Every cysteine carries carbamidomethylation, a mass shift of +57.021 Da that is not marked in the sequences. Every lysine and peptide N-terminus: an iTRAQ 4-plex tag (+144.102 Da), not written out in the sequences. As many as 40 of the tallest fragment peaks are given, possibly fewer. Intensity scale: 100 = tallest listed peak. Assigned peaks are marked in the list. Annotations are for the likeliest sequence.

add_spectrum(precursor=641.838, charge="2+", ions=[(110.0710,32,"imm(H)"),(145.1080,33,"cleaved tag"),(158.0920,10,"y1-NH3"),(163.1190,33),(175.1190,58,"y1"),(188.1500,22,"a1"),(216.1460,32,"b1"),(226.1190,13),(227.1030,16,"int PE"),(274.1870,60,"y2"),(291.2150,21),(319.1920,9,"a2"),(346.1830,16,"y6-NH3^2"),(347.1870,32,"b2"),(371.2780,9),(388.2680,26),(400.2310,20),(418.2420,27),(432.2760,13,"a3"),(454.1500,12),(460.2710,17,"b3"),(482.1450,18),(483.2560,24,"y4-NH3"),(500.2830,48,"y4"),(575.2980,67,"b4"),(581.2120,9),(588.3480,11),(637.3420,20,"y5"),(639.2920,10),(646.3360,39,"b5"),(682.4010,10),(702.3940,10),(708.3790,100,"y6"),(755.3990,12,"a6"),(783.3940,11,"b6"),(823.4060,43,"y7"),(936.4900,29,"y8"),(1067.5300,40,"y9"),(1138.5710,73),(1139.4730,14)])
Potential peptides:
#1 AMLDAHPEVR	0.99
Molecular formula: C52[13C]3H91N16[15N]O16S
Theoretical neutral mass: 1281.6621 Da
Bonds covered: 8 of 9
Source protein: Protein-tyrosine sulfotransferase 2 (Tpst2, O88856)
Species: Mus musculus
Order taken from the database: P7-E8

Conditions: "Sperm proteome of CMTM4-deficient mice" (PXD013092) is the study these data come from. The specimen is from Mus musculus. Recorded for this sample: material: sperm; itraq mix: Cmtm4 knockout and wild type. Digested with trypsin. Measurements were performed with Q Exactive as the instrument.